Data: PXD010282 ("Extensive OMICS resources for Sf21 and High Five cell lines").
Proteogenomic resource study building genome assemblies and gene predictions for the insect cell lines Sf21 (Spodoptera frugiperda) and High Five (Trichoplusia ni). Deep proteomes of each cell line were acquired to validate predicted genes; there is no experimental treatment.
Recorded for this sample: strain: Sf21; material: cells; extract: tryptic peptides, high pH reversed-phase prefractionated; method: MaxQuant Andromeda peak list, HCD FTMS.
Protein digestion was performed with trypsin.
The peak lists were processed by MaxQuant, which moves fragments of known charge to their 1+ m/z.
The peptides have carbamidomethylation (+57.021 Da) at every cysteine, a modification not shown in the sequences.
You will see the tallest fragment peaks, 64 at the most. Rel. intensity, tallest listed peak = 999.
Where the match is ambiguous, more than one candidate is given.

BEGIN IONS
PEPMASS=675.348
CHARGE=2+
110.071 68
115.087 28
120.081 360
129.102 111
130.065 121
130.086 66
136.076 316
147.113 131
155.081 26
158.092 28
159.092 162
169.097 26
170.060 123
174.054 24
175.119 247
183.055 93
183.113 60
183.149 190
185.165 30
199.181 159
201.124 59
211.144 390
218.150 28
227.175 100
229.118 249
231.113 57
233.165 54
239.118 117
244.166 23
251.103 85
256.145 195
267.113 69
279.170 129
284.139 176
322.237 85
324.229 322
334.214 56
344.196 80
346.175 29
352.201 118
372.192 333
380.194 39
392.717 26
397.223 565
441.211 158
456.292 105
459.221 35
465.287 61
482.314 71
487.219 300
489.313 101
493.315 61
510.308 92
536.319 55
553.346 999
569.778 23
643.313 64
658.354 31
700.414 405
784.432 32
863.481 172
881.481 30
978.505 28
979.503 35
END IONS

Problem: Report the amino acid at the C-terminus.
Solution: Arginine, symbol R.

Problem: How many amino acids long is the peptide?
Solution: 11 residues in total.

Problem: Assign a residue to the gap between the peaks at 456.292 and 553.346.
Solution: The difference is 97.054, which corresponds to proline (P), residue mass 97.053.

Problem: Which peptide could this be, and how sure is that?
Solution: {"[-17.0265]-QFLDYFPPAIR": "99%"}

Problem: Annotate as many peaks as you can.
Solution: 120.081 = immonium F, 136.076 = immonium Y, 158.092 = y1-NH3, 169.097 = int(PA), 175.119 = y1, 201.124 = int(LD-CO), 229.118 = int(LD), 231.113 = a2, 344.196 = a3, 372.192 = b3, 456.292 = y4, 459.221 = a4, 487.219 = b4, 536.319 = y5-NH3, 553.346 = y5, 700.414 = y6, 863.481 = y7, 978.505 = y8, 979.503 = y8 isotope